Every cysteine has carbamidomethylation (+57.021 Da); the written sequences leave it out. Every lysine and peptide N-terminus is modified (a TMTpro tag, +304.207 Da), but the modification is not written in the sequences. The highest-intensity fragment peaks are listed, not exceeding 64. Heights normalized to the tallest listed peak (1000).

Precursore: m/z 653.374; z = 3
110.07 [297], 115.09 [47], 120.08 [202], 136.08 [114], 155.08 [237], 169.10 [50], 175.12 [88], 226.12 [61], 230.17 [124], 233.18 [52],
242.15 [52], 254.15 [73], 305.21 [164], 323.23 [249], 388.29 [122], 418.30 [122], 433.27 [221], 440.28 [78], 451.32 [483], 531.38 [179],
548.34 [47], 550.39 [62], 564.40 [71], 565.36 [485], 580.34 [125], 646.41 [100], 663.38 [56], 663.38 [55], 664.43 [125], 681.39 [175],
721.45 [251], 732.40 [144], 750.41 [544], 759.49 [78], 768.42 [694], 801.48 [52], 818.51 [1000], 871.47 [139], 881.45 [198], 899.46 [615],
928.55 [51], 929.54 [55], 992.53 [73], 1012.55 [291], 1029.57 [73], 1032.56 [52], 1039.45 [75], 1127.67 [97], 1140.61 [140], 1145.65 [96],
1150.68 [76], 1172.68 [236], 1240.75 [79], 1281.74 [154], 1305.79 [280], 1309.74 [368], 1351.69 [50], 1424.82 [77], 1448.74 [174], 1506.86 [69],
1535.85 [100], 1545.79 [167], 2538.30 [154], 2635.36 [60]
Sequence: QFTSMLQPGVNK
Conf.: 99%
Other possibilities: none found
Molecular formula: C75[13C]14H146N18[15N]4O24S
Calculated mass: 1957.0952 Da
Explained intensity: 59%
Cleavages seen: 11 of 11
Protein match: Potassium/sodium hyperpolarization-activated cyclic nucleotide-gated channel 1 (Hcn1, Q9JKB0)
Neutral mass: 1957.100 Da
Peak assignments: 120.08 is imm(F); 155.08 is PG internal; 226.12 is QP internal; 242.15 is LQ internal; 254.15 is PGV internal; 305.21 is intact tag; 433.27 is b1; 451.32 is y1; 548.34 is y2-NH3; 565.36 is y2; 580.34 is b2; 663.38 is b3-H2O; 664.43 is y3; 681.39 is b3; 721.45 is y4; 750.41 is b4-H2O; 768.42 is b4; 801.48 is y5-NH3; 818.51 is y5; 871.47 is a5; 881.45 is b5-H2O; 899.46 is b5; 929.54 is y6-NH3; 1012.55 is b6; 1140.61 is b7

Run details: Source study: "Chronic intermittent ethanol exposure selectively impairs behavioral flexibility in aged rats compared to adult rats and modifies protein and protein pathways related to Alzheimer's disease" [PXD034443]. Sample from Rattus norvegicus. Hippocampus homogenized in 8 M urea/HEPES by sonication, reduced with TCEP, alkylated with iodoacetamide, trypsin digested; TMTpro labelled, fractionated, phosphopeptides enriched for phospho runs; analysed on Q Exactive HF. Sample details: material: hippocampus; time: young adult (8 weeks old at start); tmt mix: ethanol gavage and water gavage rats; fraction: 16. Digestion protease: trypsin. Note that the instrument was Q Exactive HF.